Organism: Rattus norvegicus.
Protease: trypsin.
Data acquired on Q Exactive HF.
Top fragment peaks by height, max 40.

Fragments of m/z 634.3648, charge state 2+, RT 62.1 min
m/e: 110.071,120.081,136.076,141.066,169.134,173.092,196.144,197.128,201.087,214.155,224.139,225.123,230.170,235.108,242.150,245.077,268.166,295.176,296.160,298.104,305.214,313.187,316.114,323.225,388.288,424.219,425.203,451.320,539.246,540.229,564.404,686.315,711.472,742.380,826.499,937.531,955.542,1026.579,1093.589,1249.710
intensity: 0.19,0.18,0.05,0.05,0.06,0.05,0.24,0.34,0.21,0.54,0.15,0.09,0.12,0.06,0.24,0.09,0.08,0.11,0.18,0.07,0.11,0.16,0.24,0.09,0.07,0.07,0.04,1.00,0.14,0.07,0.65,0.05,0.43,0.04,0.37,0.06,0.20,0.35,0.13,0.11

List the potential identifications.
QLAEDFLK(+304.21) [99%]

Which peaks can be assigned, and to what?
y1+ 451.32 | y2+ 564.40 | a2+ 214.16 | y3+ 711.47 | y4+ 826.50 | y6+ 1026.58 | int AED 316.11 | b2+ 242.15 | int AE 201.09 | y5+ 955.54 | b3-NH3+ 296.16 | Imm-F 120.08 | b3+ 313.19 | b2-H2O+ 224.14 | b5-H2O+ 539.25 | cleaved tag 305.21 | b3-H2O+ 295.18 | b2-NH3+ 225.12 | int ED 245.08 | b4-H2O+ 424.22 | b5-NH3+ 540.23 | int AED-H2O 298.10 | y5-H2O+ 937.53 | b6-H2O+ 686.32 | int AE-CO 173.09 | b4-NH3+ 425.20

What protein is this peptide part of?
Probable ATP-dependent RNA helicase DDX5 (Ddx5, A0A8I6G4Y3), residues 290 to 297.